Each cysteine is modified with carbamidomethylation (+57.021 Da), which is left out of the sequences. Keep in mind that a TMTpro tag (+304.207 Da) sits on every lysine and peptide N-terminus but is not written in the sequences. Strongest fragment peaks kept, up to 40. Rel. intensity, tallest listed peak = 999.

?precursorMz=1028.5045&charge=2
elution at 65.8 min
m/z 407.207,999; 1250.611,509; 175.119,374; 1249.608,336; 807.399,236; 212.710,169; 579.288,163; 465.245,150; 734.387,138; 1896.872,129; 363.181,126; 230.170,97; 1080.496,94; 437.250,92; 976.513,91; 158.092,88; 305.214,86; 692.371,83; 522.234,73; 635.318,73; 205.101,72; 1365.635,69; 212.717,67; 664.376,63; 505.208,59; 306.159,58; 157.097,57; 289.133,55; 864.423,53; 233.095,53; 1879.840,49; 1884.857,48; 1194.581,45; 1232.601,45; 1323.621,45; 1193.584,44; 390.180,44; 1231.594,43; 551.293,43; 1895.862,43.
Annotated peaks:
mz,ion
158.092,y(1)-NH3
175.119,y(1)
205.101,int. TM-CO
233.095,int. TM
289.133,y(2)-NH3
305.214,tag ion
306.159,y(2)
390.180,y(3)-NH3
407.207,y(3)
437.250,a(1)
465.245,b(1)
505.208,y(4)-NH3
522.234,y(4)
551.293,a(2)
579.288,b(2)
635.318,y(5)
664.376,a(3)
692.371,b(3)
734.387,y(6)
807.399,b(4)
864.423,b(5)
976.513,y(8)
1080.496,b(7)
1193.584,b(8)
1194.581,b(8) 13C
1231.594,y(11)-H2O
1232.601,y(11)-H2O 13C
1249.608,y(11)
1250.611,y(11) 13C
Suggested sequence: CNLDGSELEVIDTMR
ID confidence: high, 99%
PTMs: only the fixed ones; Molecular formula: C78[13C]7H143N21[15N]2O31S2; Theoretical neutral mass: 2054.9937 Da; Precursor mass error: +0.3 ppm; Intensity explained: 83%; Cleavages seen: 13 of 14; From protein: Prolow-density lipoprotein receptor-related protein 1 (Lrp1, G3V928); Observed mass: 2054.994 Da; Order not fixed by the main ion series: S6-E7

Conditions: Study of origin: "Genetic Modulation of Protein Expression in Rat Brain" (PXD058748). Species sampled: Rattus norvegicus. Conditions of this sample: material: whole brain. Protease used: trypsin. Tandem mass spectra were obtained on Orbitrap Fusion by means of HCD fragmentation.